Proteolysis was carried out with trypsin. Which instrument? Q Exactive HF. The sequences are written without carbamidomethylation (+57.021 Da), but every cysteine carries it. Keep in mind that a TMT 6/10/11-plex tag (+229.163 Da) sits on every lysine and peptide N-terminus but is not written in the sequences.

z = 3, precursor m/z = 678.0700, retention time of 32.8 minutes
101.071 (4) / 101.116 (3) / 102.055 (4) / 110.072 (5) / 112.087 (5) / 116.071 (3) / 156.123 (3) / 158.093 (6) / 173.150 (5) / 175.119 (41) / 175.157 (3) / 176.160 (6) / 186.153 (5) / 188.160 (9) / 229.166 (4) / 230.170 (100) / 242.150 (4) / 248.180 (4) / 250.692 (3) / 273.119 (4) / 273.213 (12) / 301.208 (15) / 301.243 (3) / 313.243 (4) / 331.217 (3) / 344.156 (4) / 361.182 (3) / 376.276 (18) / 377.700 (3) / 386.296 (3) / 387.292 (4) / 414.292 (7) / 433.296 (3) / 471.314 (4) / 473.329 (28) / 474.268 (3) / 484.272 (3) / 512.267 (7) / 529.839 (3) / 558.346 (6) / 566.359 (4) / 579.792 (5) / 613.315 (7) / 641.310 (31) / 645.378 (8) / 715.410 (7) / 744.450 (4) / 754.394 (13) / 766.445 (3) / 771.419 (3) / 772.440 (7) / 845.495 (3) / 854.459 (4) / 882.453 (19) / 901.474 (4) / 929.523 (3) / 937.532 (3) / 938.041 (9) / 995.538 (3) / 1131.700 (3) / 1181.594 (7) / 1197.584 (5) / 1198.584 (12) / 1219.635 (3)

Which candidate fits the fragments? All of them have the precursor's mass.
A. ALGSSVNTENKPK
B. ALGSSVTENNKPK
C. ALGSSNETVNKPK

Answer: B
b and y ions that find a matching peak: 8 for A, 10 for B and 7 for C.

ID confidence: 0.90
Peak annotations:
m/z 376.276: y1
m/z 473.329: y2
m/z 529.839: y5^2+
m/z 301.208: b1
m/z 414.292: b2
m/z 471.314: b3
m/z 558.346: b4
m/z 645.378: b5
m/z 744.450: b6
m/z 845.495: b7
m/z 772.440: y10-H2O^2+
m/z 273.213: a1
m/z 386.296: a2
m/z 102.055: imm. E
m/z 230.170: tag ion